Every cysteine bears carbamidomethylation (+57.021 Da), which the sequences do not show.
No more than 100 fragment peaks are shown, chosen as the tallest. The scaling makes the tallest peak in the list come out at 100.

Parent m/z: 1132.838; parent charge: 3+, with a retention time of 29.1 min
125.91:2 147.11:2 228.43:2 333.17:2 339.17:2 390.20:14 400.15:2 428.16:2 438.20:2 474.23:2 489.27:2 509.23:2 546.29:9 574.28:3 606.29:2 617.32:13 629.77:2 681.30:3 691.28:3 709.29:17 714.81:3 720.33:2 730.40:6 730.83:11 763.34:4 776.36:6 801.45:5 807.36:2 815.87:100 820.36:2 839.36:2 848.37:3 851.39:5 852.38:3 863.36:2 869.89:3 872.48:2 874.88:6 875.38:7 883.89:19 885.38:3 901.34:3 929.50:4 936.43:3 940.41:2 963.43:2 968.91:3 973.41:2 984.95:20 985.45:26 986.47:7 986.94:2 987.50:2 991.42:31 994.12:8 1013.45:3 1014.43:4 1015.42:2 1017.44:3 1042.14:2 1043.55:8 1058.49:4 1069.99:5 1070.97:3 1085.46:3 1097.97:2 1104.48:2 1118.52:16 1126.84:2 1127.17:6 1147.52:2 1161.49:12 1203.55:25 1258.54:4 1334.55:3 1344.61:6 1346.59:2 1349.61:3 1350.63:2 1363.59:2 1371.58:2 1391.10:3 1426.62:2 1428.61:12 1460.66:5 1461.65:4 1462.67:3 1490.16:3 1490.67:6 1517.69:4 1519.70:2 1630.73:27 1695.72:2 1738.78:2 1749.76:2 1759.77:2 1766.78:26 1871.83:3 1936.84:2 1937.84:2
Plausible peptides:
#1 GSEGSPGHPGQP(ox)GPP(ox)GPP(ox)GAP(ox)GPCCGGGAAIAGVGGEK	75%
Ion assignments:
ion	m/z
y1	147.11
y3	333.17
y4	390.20
y5	489.27
y6	546.29
y7	617.32
y8	730.40
y9	801.45
y10	872.48
y11	929.50
y13	1043.55
y15	1363.59
y16	1460.66
y16++	730.83
y17	1517.69
y18	1630.73
y18++	815.87
y19++	851.39
y21	1871.83
y21++	936.43
y22++	984.95
y23++	1013.45
y24++	1069.99
y25++	1118.52
y27++	1203.55
y30++	1344.61
y33++	1490.16
b8	709.29
b10	863.36
b11	991.42
b12	1104.48
b13	1161.49
b14	1258.54
b14++	629.77
b15	1371.58
b16	1428.61
b16++	714.81
b17++	763.34
b19	1695.72
b19++	848.37
b20	1766.78
b20++	883.89
b21++	940.41
b22	1936.84
b22++	968.91
b23++	1017.44
y15-NH3	1346.59
y18-NH3++	807.36
b5-H2O	400.15
b8-H2O	691.28
b11-H2O	973.41
b19-H2O++	839.36
b20-NH3	1749.76
b20-H2O++	874.88
b20-NH3++	875.38
a8	681.30
a11	963.43
a20	1738.78
p-H2O+++	1126.84
p-NH3+++	1127.17
int(PP(ox)GA)	339.17
int(P(ox)GPC)	428.16
int(P(ox)GPP(ox)G)	438.20
int(P(ox)GPP(ox)GA)	509.23
y22++ iso1	985.45
y33++ iso1	1490.67
b22 iso1	1937.84

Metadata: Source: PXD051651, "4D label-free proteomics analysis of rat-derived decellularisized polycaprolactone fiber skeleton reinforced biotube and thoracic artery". Organism(s): Rattus norvegicus. Experimental condition: material: decellularized polycaprolactone fiber reinforced biotube. Protease: trypsin. MS instrument: Orbitrap Fusion | fragmentation: HCD.